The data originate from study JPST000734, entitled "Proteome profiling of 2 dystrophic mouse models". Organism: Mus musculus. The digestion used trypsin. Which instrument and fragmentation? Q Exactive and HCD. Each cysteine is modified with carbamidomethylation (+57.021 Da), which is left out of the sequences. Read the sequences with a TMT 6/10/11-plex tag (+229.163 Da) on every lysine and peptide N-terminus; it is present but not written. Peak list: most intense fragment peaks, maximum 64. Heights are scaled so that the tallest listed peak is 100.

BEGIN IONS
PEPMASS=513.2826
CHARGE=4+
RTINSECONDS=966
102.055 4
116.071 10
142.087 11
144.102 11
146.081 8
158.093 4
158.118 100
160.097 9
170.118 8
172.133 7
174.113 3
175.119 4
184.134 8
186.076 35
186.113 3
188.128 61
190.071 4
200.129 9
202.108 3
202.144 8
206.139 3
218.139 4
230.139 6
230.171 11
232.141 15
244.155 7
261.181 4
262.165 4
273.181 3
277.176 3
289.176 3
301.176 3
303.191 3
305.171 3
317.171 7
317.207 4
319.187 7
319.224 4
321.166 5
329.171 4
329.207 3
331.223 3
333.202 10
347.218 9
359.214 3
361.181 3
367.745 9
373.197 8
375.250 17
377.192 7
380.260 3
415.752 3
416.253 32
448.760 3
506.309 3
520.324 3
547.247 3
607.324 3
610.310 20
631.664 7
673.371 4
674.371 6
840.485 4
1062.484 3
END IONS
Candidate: EKN[+0.9840]GKEEGEEGR
Estimated probability: 70%
Other possibilities: something else - 30%
Assignments: 102.06 [Imm-E]; 158.09 [y_1-NH3]; 175.12 [y_1]; 230.17 [cleaved tag]; 232.14 [y_2]; 359.21 [b_1]; 361.18 [y_3]; 416.25 [b_3++]; 547.25 [y_5]; 610.31 [y_9++]